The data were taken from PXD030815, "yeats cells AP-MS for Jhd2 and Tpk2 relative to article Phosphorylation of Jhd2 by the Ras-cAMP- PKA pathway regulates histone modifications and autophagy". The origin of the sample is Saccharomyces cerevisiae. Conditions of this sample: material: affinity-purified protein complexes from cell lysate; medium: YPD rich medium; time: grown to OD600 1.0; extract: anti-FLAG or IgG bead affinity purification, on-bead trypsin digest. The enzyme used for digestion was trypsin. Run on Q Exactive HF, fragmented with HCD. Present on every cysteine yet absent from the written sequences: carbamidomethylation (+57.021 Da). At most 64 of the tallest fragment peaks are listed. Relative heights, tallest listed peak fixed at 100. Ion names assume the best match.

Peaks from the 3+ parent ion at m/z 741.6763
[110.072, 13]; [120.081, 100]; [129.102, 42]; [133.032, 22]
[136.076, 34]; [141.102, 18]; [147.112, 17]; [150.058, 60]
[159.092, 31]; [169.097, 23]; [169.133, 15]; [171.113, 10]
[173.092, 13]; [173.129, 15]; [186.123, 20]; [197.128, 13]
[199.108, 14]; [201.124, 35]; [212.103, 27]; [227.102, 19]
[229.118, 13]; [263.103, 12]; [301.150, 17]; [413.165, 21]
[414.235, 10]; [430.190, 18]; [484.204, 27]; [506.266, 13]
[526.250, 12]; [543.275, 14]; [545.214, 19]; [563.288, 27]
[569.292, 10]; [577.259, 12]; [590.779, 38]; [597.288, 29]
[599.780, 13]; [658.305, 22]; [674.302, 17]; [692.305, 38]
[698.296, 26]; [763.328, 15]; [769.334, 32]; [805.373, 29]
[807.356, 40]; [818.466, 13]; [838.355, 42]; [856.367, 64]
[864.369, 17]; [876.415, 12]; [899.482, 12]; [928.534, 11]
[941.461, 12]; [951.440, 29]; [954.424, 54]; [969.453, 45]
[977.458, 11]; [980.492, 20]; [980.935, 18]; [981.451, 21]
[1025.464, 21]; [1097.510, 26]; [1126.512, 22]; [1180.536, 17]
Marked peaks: 120.08 is immonium F | 856.37 is b9 | 150.06 is y1 | 954.42 is y8 | 969.45 is b10 | 838.36 is b9-18 | 807.36 is y7 | 201.12 is internal SL | 769.33 is b8 | 597.29 is b6 | 951.44 is b10-18 | 563.29 is y5 | 484.20 is b5 | 1097.51 is b11 | 169.10 is b2 | 1126.51 is y10 | 413.17 is internal PEGE | 1025.46 is y9 | 186.12 is internal GK | 227.10 is internal PE | 980.94 is b19^2 | 430.19 is internal DEGK | 141.10 is a2 | 301.15 is internal QTA | 173.13 is internal SL-28 | 199.11 is internal PE-28 | 173.09 is internal TA | 229.12 is internal DL | 506.27 is y4 | 526.25 is internal PEGEL | 263.10 is internal FD | 941.46 is a10 | 414.24 is internal LQTA | 569.29 is a6 | 171.11 is internal LG
Potential peptides:
1) APEGELGDSLQTAFDEGKDLM: confident
Formula: C94H147N23O37S
Error: +1.0 ppm
Matched intensity: 62%
Measured neutral mass: 2222.007 Da